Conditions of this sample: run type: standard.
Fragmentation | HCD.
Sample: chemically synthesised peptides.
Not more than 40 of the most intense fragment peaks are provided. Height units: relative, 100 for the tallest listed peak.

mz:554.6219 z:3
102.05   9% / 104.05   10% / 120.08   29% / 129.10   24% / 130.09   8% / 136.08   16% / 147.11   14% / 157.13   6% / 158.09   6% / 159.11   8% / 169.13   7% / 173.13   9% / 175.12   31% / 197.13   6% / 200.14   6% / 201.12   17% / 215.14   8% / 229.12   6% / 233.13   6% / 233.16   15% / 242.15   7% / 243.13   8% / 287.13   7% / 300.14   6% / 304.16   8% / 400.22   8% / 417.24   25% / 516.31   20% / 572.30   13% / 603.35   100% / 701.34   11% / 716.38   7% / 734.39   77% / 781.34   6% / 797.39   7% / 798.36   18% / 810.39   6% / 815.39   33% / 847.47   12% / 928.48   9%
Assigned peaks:
175.12 y1
304.16 y2
417.24 y3
516.31 y4
603.35 y5
734.39 y6
847.47 y7
572.30 b5
701.34 b6
815.39 b7
928.48 b8
158.09 y1-NH3
287.13 y2-NH3
400.22 y3-NH3
716.38 y6-H2O
797.39 b7-H2O
798.36 b7-NH3
197.13 int(LT-H2O)
215.14 int(LT)
243.13 int(LE)
102.05 E immonium
104.05 M immonium
Top hit: KNLTDENIMSVLER - 99%
Chemical formula: C69H120N20O25S
Calculated mass: 1660.8454 Da
Precursor mass error: -0.9 ppm
Explained intensity: 69%
Precursor neutral mass: 1660.844 Da